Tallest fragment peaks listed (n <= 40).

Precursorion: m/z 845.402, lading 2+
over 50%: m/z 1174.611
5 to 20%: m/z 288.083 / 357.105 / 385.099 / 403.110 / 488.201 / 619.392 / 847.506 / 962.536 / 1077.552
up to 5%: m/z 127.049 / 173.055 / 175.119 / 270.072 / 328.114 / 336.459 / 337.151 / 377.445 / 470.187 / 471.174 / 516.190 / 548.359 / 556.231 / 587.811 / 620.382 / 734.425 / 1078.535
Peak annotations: 175.119 is y(1) | 548.359 is y(4) | 619.392 is y(5) | 734.425 is y(6) | 847.506 is y(7) | 962.536 is y(8) | 1077.552 is y(9) | 1174.611 is y(10) | 587.811 is y(10) 2+ | 173.055 is b(2) | 288.083 is b(3) | 403.110 is b(4) | 516.190 is b(5) | 270.072 is b(3)-H2O | 385.099 is b(4)-H2O | 488.201 is a(5) | 328.114 is int(PDD)
Assignment: N[Deamidated]GDDLPDDLDAFLIR
Posterior probability: 98%
Bonds covered: 11 of 14; Protein match: Titin homolog (LOC113492311, A0A7E5VBA9); Location: 104-118

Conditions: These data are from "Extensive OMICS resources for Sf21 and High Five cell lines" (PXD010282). Species listed for the study: Spodoptera frugiperda and Trichoplusia ni. Recorded for this sample: strain: High Five; material: cells; extract: tryptic peptides, high pH reversed-phase prefractionated; method: MaxQuant Andromeda peak list, HCD FTMS. Proteolysis: trypsin. Multiply charged fragments may be listed at their singly charged m/z, since the data were charge-deconvoluted.